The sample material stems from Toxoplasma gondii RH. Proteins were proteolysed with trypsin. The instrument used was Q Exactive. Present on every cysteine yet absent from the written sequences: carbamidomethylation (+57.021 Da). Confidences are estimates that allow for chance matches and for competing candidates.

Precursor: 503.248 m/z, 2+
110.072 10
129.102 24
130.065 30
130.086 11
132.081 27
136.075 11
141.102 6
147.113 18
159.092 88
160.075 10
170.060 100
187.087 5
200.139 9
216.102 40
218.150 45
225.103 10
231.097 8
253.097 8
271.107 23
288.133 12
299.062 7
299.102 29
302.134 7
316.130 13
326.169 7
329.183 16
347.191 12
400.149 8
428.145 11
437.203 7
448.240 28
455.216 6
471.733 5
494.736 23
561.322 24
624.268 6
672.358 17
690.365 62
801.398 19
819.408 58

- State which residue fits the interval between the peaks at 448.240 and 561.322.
  A gap of 113.082 fits leucine or isoleucine (L/I), residue mass 113.084.

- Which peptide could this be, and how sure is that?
  WEELTEAK
P(correct): 99%

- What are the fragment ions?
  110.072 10 ?
129.102 24 y1-H2O
130.065 30 ?
130.086 11 y1-NH3
132.081 27 ?
136.075 11 ?
141.102 6 ?
147.113 18 y1
159.092 88 W immonium
160.075 10 ?
170.060 100 ?
187.087 5 ?
200.139 9 y2-H2O
216.102 40 ?
218.150 45 y2
225.103 10 ?
231.097 8 TE internal
253.097 8 ?
271.107 23 ?
288.133 12 a2
299.062 7 ?
299.102 29 ?
302.134 7 TEA internal
316.130 13 b2
326.169 7 ?
329.183 16 y3-H2O
347.191 12 y3
400.149 8 ?
428.145 11 ?
437.203 7 ?
448.240 28 y4
455.216 6 ?
471.733 5 ?
494.736 23 precursor-NH3(2+)
561.322 24 y5
624.268 6 ?
672.358 17 y6-H2O
690.365 62 y6
801.398 19 y7-H2O
819.408 58 y7

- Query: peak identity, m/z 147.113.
  The peak at m/z 147.113 comes from y1, that is, the last residue (K), charge 1+.

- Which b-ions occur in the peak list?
  b2.

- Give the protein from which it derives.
  T-complex protein 1 subunit epsilon (BN1205_047080, B9PUM9), residues 341 to 348.

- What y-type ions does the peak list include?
  y1, y2, y3, y4, y5, y6 and y7.